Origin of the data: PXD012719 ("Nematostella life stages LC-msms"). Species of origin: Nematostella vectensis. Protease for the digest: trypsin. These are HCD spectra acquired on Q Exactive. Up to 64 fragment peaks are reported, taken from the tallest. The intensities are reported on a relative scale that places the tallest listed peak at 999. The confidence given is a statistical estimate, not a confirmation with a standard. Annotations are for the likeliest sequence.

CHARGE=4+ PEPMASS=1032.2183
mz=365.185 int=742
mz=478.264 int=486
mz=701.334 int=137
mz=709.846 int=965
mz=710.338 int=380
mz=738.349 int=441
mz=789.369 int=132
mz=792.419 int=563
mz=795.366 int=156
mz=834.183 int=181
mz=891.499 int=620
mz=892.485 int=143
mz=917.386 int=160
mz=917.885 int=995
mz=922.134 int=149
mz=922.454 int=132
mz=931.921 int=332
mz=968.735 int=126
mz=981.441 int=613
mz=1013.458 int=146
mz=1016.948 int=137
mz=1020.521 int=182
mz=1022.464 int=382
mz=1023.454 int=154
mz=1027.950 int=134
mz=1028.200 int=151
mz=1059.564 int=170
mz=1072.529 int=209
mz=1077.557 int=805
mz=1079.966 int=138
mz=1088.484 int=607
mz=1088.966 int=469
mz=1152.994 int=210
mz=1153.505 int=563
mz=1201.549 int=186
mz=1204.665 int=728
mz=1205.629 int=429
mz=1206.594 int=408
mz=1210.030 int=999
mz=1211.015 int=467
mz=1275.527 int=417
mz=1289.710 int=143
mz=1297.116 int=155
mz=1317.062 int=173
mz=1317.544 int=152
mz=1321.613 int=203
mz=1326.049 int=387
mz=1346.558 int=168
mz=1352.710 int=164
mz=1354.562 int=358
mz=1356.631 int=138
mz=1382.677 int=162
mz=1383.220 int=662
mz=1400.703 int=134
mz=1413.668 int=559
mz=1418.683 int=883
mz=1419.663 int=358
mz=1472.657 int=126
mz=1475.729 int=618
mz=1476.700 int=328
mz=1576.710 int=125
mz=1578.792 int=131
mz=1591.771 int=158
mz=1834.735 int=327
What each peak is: 365.185 -> y3, 478.264 -> y4, 792.419 -> y7, 891.499 -> y8, 1020.521 -> y9, 1077.557 -> y10, 1206.594 -> y11, 1321.613 -> y12, 1418.683 -> y13, 709.846 -> y13++, 1475.729 -> y14, 738.349 -> y14++, 1576.710 -> y15, 795.366 -> b13++, 917.386 -> b15++, 981.441 -> b16++, 1088.484 -> b18++, 1152.994 -> b19++, 1210.030 -> b21++, 1275.527 -> b22++, 1326.049 -> b23++, 1354.562 -> b24++, 1059.564 -> y10-H2O, 701.334 -> y13-NH3++, 1153.505 -> b10-H2O, 1022.464 -> b17-NH3++, 1079.966 -> b18-NH3++, 1317.062 -> b23-H2O++, 1317.544 -> b23-NH3++, 1027.950 -> prec-NH3++++, 1028.200 -> prec-NH3++++ 13C
Candidates, best first:
* KVDIDELDENRFDDEQVDEGGMTGPDEGEVNSLLMSK - 90%
Share of listed intensity explained: 58%; Cleavages seen: 17 of 36; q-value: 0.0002; Protein match: Actin-related protein 2/3 complex subunit 5 (NEMVEDRAFT_v1g182709, A7RWB9); Protein positions: 12-48; Precursor neutral mass: 4124.844 Da